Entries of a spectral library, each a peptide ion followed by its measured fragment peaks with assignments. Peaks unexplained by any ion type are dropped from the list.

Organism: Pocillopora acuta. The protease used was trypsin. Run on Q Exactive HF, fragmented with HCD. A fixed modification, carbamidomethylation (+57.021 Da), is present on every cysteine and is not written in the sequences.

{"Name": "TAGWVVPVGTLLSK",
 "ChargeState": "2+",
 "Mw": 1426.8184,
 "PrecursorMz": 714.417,
 "ms2": [[129.102, 103, "y(1)-H2O"], [145.097, 144, "a(2)"], [147.112, 53, "y(1)"], [159.092, 314, "imm. W"], [169.134, 31, "internal VP-CO"], [173.092, 126, "b(2)"], [173.128, 37, "internal LS-CO"], [197.128, 30, "internal VP"], [201.124, 57, "internal LS"], [216.114, 142, "internal GW-CO"], [230.113, 125, "b(3)"], [234.145, 50, "y(2)"], [244.108, 239, "internal GW"], [254.149, 54, "internal PVG"], [258.160, 33, "internal WV-CO"], [286.155, 56, "internal WV"], [315.145, 62, "internal AGW"], [343.176, 165, "internal GWV"], [347.229, 49, "y(3)"], [355.198, 50, "internal PVGT"], [388.197, 263, "a(4)"], [398.180, 52, "b(4)-H2O"], [414.211, 45, "internal AGWV"], [416.192, 196, "b(4)"], [442.246, 39, "internal GWVV"], [460.314, 39, "y(4)"], [468.284, 92, "internal PVGTL"], [487.265, 88, "a(5)"], [497.250, 114, "b(5)-H2O"], [515.260, 147, "b(5)"], [581.367, 121, "internal PVGTLL"], [586.332, 27, "a(6)"], [596.320, 46, "b(6)-H2O"], [614.325, 34, "b(6)"], [618.383, 102, "y(6)"], [796.492, 60, "y(8)-H2O"], [814.503, 999, "y(8)"], [913.572, 414, "y(9)"], [1012.640, 286, "y(10)"], [1255.737, 61, "y(12)"]]}
Confidence in the match: 0.99

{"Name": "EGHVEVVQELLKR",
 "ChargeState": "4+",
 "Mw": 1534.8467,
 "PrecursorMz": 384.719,
 "ms2": [[110.072, 330, "imm. H"], [175.119, 757, "y(1)"], [303.214, 252, "y(2)"], [306.119, 514, "b(3)-H2O"], [320.709, 105, "y(5)-H2O^2"], [324.128, 101, "b(3)"], [393.745, 284, "y(6)^2"], [405.187, 457, "b(4)-H2O"], [416.297, 339, "y(3)"], [443.279, 454, "y(7)^2"], [470.261, 602, "internal VQEL"], [529.381, 396, "y(4)"], [534.230, 999, "b(5)-H2O"], [633.296, 259, "b(6)-H2O"], [658.425, 572, "y(5)"], [769.455, 137, "y(6)-NH3"], [786.478, 326, "y(6)"]]}
Confidence in the match: 0.99

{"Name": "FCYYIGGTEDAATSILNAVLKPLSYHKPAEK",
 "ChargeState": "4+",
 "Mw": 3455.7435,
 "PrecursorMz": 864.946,
 "ms2": [[299.138, 298, "internal YY-CO"], [308.106, 961, "b(2)"], [327.133, 452, "internal YY"], [444.245, 833, "y(4)"], [471.169, 697, "b(3)"], [487.164, 194, "internal CYY"], [572.351, 194, "y(5)"], [585.329, 192, "y(10)^2"], [606.235, 278, "a(4)"], [634.231, 348, "b(4)"], [649.356, 155, "y(11)^2"], [726.398, 233, "internal PLSYHK"], [747.310, 277, "b(5)"], [839.472, 178, "y(15)-NH3^2"], [847.990, 322, "y(15)^2"], [904.529, 527, "y(16)^2"], [959.496, 204, "y(8)"], [961.075, 194, "y(17)^2"], [1004.571, 399, "y(18)^2"], [1005.079, 576, "y(18)^2 13C"], [1046.604, 179, "y(19)-NH3^2"], [1055.109, 762, "y(19)^2"], [1090.630, 523, "y(20)^2"], [1126.151, 366, "y(21)^2"], [1151.619, 158, "y(10)-H2O"], [1169.632, 999, "y(10)"], [1183.667, 395, "y(22)^2"], [1297.732, 262, "y(11)"], [1355.730, 321, "y(26)^2"], [1410.812, 312, "y(12)"]]}
Confidence in the match: 0.99